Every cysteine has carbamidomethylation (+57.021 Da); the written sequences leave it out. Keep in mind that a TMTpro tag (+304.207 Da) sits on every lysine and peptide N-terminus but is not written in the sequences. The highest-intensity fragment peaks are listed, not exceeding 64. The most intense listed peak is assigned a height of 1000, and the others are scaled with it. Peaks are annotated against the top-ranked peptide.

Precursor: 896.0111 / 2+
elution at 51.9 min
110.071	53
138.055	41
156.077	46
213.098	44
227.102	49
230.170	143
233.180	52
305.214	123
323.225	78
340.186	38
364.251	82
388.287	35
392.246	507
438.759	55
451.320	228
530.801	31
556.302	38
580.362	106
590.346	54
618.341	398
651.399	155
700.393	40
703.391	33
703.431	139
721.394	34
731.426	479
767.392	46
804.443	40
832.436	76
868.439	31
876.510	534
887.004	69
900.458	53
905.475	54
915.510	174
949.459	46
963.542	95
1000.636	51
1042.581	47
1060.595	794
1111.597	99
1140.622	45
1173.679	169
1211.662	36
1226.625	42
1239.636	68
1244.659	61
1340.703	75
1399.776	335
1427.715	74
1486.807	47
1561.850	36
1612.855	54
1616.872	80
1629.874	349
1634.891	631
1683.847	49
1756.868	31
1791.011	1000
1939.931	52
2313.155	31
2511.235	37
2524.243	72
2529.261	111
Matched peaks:
mz,ion
227.10,int(PE)
305.21,tag ion
340.19,int(PEL)
364.25,a1
392.25,b1
438.76,y5(2+)
451.32,y1
530.80,y7(2+)
580.36,y2
590.35,a3
618.34,b3
651.40,y3
700.39,y10(2+)
703.43,a4
731.43,b4
876.51,y5
887.00,precursor-18(2+)
915.51,b6
963.54,y6
1042.58,y7-18
1060.60,y7
1140.62,b8
1173.68,y8
1211.66,b9
1340.70,b10
1399.78,y10
1791.01,precursor
Proposed sequence: SPELPSPQAEK, 99%
PTMs: only the fixed ones
Precursor error: +0.3 ppm
Bonds covered: 8 of 10
Order taken from the database: P2-E3, P7-Q8

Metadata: The biological source of the sample is Rattus norvegicus. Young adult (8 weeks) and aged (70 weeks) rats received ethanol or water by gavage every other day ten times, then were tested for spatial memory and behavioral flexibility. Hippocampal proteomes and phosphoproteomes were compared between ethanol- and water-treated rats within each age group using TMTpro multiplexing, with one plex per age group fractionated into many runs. The sample: material: hippocampus; time: young adult (8 weeks old at start); tmt mix: ethanol gavage and water gavage rats; fraction: 21. Protein cleavage by trypsin. The instrument used was Q Exactive HF.